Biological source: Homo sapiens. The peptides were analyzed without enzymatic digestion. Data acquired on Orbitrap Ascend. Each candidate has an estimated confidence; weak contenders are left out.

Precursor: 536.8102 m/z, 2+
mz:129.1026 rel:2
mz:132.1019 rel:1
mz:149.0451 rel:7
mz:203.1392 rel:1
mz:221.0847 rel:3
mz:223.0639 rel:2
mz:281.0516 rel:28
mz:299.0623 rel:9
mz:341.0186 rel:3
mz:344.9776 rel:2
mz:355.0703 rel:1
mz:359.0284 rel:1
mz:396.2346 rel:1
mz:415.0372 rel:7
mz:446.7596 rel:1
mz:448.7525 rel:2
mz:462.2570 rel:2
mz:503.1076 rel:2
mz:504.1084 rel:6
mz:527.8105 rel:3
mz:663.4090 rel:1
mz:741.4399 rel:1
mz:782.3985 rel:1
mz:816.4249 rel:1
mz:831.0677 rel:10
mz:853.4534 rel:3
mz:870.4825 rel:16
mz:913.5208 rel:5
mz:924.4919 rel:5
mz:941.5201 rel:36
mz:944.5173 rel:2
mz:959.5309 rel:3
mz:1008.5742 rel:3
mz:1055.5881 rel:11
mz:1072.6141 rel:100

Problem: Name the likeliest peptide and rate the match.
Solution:
1. KKRAEQEAL (very high, 99%)

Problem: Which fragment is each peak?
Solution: y1 (132.1019), y2 (203.1392), y7 (816.4249), y8 (944.5173), b6 (741.4399), b7 (870.4825), b8 (941.5201), b7-NH3 (853.4534), b8-NH3 (924.4919), b8-H2O^2+ (462.2570), a8 (913.5208), prec-H2O^2+ (527.8105), prec (1072.6141)

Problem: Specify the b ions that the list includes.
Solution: b6, b7 and b8.

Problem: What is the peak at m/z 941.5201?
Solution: m/z 941.5201 corresponds to b8, i.e. the first 8 residues (KKRAEQEA), charge 1+.